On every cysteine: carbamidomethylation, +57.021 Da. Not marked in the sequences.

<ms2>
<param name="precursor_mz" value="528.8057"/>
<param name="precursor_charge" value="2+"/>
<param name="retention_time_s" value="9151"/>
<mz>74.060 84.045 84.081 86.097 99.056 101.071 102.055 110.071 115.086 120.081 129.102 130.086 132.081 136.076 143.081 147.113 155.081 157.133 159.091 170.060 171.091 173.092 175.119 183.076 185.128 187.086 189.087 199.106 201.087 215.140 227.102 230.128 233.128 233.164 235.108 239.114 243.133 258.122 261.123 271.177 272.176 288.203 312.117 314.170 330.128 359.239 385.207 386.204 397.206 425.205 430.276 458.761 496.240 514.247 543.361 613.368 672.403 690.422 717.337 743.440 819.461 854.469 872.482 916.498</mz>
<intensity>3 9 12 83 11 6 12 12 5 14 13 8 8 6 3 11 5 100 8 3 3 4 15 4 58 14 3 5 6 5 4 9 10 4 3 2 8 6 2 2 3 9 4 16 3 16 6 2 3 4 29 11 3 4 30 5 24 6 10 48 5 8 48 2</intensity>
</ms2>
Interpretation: ALEAELAALR
Conf.: fairly high, 90%
Not ruled out: none in contention
Mods: none | Formula: C46H81N13O15 | Error: -0.6 ppm | Bond coverage: 8 of 9 | Stretches of unproven order: A1-L2
Matched peaks: [(175.12, "y1"), (288.20, "y2"), (359.24, "y3"), (430.28, "y4"), (543.36, "y5"), (672.40, "y6"), (743.44, "y7"), (872.48, "y8"), (185.13, "b2"), (314.17, "b3"), (385.21, "b4"), (514.25, "b5"), (271.18, "y2-NH3"), (854.47, "y8-H2O"), (496.24, "b5-H2O"), (157.13, "a2"), (115.09, "internal-AA-CO"), (143.08, "internal-AA"), (173.09, "internal-EA-CO"), (183.08, "internal-EA-H2O"), (201.09, "internal-EA"), (215.14, "internal-LE-CO"), (243.13, "internal-LE"), (312.12, "internal-EAE-H2O"), (330.13, "internal-EAE"), (84.05, "imm(E-H2O)"), (86.10, "imm(L/I)"), (102.06, "imm(E)")]

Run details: The sample originates from Homo sapiens. Recorded for this sample: material: high-grade serous ovarian tumour tissue; clinical group: high-grade serous ovarian cancer. Digestion protease: trypsin. Peptide fragmentation: HCD.